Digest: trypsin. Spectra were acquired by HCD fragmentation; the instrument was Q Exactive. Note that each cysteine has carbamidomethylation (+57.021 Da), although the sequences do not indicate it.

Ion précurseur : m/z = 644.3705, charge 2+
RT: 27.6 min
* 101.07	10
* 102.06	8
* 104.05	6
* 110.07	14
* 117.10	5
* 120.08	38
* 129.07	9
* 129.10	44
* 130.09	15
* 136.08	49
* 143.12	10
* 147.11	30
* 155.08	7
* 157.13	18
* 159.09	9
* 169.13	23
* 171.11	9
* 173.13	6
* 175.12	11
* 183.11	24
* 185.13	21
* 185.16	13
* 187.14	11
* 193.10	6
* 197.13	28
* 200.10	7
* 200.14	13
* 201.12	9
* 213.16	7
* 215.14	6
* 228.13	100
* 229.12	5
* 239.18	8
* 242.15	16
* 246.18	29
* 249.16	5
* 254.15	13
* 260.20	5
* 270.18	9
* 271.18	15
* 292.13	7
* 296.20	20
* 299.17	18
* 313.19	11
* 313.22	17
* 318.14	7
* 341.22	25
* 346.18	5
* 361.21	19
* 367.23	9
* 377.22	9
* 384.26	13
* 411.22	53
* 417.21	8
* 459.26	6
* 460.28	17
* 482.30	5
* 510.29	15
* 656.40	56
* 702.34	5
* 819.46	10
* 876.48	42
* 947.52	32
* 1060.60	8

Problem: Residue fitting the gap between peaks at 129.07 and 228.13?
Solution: It works out to 99.06, which fits valine (V) (residue mass 99.07).

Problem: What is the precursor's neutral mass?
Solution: (m/z − 1.00728) × 2 = 1286.726 Da.

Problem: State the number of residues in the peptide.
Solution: The peptide is 13 residues long.

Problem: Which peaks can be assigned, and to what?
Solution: 101.07 is a2, 129.07 is b2, 129.10 is y1-H2O, 130.09 is y1-NH3, 136.08 is imm. Y, 147.11 is y1, 157.13 is int. LA-CO, 169.13 is int. PV-CO, 185.13 is int. LA, 185.16 is int. VL-CO, 197.13 is int. PV, 200.14 is a3, 213.16 is int. VL, 228.13 is b3, 242.15 is int. LAG, 246.18 is y2, 270.18 is int. GVL, 292.13 is int. AGY, 296.20 is int. PVV, 313.22 is a4, 318.14 is int. GYP, 341.22 is b4, 361.21 is y3, 411.22 is int. PVVD, 417.21 is int. GYPV, 459.26 is int. YPVV, 460.28 is y4, 510.29 is int. PVVDV, 656.40 is y6, 819.46 is y7, 876.48 is y8, 947.52 is y9, 1060.60 is y10

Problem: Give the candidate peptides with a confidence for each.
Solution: AGVLAGYPVVDVK
Chance of being right: 0.99

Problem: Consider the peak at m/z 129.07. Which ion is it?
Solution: That's b2 at m/z 129.07, in other words the first 2 residues (AG), charge 1+.

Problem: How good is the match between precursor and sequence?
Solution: The computed m/z is 644.3690; the error is therefore +2.3 ppm.